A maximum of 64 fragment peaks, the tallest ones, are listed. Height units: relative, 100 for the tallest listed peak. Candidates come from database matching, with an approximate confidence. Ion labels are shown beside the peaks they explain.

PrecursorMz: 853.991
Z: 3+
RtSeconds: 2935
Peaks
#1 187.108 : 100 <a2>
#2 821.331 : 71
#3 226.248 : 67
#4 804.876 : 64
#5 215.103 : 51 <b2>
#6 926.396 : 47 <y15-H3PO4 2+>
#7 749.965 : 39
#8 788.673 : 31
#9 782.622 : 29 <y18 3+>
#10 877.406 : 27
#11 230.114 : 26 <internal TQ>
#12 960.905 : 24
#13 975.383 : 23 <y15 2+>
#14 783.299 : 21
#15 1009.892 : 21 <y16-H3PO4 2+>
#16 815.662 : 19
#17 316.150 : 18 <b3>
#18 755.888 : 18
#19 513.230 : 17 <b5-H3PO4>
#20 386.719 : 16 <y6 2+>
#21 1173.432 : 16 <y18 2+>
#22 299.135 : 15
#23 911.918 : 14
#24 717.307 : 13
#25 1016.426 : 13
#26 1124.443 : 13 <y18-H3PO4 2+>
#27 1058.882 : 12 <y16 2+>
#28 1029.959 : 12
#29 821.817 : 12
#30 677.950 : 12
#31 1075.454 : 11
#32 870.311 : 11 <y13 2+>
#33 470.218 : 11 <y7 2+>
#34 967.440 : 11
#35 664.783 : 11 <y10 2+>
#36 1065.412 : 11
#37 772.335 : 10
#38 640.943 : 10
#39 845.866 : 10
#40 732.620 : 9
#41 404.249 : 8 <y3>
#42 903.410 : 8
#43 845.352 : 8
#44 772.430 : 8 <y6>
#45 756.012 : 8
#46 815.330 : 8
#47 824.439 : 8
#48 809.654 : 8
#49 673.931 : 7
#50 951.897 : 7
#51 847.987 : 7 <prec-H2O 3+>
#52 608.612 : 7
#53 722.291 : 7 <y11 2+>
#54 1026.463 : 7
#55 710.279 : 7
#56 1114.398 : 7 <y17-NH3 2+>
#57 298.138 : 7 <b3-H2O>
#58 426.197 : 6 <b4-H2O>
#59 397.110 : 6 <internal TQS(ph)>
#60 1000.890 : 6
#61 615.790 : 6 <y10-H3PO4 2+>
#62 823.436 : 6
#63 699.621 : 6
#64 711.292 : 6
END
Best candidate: DVTQS(ph)PIS(ph)EDMEES(ph)PRDKEK, confident
Mods: phosphorylation on S5, phosphorylation on S8 and phosphorylation on S14; Molecular formula: C94H157N26O49P3S; Theoretical neutral mass: 2558.9526 Da; Bonds covered: 10 of 19; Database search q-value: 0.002; Residues whose order the peaks leave open: D1-V2, P6-I7, S8-E9, M11-E13, P15-D17, K18-K20

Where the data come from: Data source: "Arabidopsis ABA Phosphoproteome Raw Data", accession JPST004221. The sample analysed here came from Arabidopsis thaliana. Conditions of this sample: strain: Col-0; genotype: wild type; material: root; treatment: abscisic acid (ABA); dose: 50 µM; time: 0 min; extract: phosphopeptide enrichment (HAMMOC). Peptides were produced with trypsin as the protease. Mass spectrometer Q Exactive, fragmentation HCD.